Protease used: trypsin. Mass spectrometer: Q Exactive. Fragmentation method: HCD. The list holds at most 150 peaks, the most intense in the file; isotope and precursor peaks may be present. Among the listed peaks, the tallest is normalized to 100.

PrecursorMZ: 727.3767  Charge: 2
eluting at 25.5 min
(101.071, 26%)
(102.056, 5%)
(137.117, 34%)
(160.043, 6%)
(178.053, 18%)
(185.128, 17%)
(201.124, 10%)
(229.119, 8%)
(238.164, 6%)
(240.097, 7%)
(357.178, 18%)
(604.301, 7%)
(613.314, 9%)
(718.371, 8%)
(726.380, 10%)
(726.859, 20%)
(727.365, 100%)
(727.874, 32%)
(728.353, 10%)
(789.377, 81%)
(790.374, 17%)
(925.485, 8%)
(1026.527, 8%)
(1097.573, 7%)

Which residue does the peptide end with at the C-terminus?
Residue: arginine (R).

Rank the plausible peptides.
VEQATK(+8.01)PSFESGR(+10.01) (firm, 99%)

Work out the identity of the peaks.
789.377 is y7, 101.071 is Imm-Q, 357.178 is b3, 790.374 is y7 13C, 185.128 is y1, 201.124 is a2, 613.314 is y11^2, 1026.527 is y9, 925.485 is y8, 718.371 is prec-H2O^2, 229.119 is b2, 1097.573 is y10, 238.164 is int. TK(+8.01), 102.056 is Imm-E

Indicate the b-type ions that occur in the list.
b2 and b3.